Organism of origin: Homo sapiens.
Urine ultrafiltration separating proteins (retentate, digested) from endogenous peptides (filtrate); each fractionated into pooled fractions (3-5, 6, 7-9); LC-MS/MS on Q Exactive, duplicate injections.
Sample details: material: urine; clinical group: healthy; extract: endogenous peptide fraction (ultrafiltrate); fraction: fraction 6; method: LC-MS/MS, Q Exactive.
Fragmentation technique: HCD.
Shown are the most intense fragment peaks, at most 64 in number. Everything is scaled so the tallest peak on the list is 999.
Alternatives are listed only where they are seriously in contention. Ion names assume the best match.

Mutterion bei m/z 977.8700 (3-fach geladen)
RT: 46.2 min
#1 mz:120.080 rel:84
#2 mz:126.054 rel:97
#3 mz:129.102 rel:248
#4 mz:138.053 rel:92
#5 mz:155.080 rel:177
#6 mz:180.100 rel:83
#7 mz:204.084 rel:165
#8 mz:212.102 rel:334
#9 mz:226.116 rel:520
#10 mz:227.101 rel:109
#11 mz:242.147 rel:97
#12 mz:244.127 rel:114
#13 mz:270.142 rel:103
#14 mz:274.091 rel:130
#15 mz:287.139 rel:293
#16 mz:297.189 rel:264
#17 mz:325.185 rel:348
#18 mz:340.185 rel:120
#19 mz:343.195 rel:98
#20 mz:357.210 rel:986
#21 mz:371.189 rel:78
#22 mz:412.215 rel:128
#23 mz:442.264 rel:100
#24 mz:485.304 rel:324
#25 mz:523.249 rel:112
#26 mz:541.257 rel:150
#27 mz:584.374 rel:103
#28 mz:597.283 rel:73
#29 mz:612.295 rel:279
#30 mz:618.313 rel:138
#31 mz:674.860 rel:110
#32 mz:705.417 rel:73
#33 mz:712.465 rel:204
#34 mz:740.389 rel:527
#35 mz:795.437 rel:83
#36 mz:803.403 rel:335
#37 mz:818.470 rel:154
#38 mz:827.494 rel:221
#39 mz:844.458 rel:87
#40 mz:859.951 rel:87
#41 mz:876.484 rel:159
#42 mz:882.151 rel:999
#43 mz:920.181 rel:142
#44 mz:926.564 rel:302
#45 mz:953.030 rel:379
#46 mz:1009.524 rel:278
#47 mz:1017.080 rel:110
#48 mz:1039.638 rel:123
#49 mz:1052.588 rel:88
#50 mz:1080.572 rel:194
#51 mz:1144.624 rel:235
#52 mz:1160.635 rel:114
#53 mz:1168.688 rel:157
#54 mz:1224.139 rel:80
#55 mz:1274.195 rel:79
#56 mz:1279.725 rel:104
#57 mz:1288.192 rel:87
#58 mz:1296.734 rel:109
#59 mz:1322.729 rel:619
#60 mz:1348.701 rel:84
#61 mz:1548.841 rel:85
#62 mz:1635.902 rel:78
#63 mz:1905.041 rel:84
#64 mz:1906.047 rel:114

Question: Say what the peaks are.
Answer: 212.102 internal PGG, 242.147 y2-H2O, 270.142 internal PAT, 297.189 internal AKP, 325.185 internal IPGG, 340.185 y3-NH3, 343.195 internal VDK, 357.210 y3, 371.189 internal EIQ, 412.215 internal PGGLS, 442.264 internal VDKV, 485.304 y4, 541.257 internal PGGLSE, 584.374 y5, 597.283 internal PEIQE, 705.417 y12^2+, 712.465 y6, 818.470 y14^2+, 827.494 y7, 882.151 y25^3+, 926.564 y8, 953.030 y17^2+, 1009.524 b10-H2O, 1017.080 y18^2+, 1039.638 y9, 1052.588 y19^2+, 1160.635 y21^2+, 1168.688 y10, 1224.139 b23^2+, 1274.195 y24^2+, 1279.725 y11-NH3, 1288.192 b24^2+, 1296.734 y11, 1322.729 y25^2+, 1635.902 y14, 1905.041 y17, 1906.047 y17 isotope

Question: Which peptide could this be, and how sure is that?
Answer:
1. (carb)-MIPGGLSEAKPATPEIQEIVDKVKPQL: 0.99